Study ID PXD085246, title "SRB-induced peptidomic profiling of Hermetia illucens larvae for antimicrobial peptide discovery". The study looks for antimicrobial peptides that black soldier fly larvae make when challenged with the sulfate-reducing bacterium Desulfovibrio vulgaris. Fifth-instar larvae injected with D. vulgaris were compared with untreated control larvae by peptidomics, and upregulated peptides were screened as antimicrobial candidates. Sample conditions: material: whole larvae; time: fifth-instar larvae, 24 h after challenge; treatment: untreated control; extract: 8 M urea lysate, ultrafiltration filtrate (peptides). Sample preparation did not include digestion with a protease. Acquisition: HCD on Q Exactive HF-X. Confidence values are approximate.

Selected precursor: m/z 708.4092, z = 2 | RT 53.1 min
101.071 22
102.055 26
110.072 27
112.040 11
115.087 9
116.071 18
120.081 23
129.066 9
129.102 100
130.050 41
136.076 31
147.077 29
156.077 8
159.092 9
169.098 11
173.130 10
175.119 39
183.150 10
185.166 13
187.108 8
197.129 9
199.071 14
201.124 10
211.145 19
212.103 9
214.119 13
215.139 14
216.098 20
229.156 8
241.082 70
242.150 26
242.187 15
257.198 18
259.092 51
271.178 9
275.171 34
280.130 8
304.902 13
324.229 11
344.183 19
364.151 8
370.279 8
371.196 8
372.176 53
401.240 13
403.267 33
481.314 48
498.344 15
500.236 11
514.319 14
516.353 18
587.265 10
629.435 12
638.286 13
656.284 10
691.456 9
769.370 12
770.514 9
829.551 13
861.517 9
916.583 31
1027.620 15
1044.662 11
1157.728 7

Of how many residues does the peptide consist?
Residues: 12.

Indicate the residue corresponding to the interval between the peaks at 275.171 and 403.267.
Taking the difference yields 128.096, in agreement with lysine (K), residue mass 128.095.

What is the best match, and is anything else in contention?
[Acetyl]-SELQSSLLLKKQ
Assignment confidence: almost certain
Lower-ranked matches: n/a

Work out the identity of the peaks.
147.077: y1 | 275.171: y2 | 403.267: y3 | 516.353: y4 | 629.435: y5 | 829.551: y7 | 916.583: y8 | 1157.728: y10 | 130.050: b1 | 259.092: b2 | 372.176: b3 | 500.236: b4 | 587.265: b5 | 129.066: y1-H2O | 498.344: y4-H2O | 1027.620: y9-NH3 | 241.082: b2-H2O | 656.284: b6-H2O | 769.370: b7-H2O | 102.055: a1 | 344.183: a3 | 173.130: internal-SL-CO | 201.124: internal-SL | 216.098: internal-QS | 242.150: internal-LQ | 242.187: internal-LK | 257.198: internal-KK | 370.279: internal-LKK | 371.196: internal-ELQ | 401.240: internal-SSLL | 101.071: imm. Q

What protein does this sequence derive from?
E2 ubiquitin-conjugating enzyme (HERILL_LOCUS14846, A0A7R8V4U7), residues 2 to 13.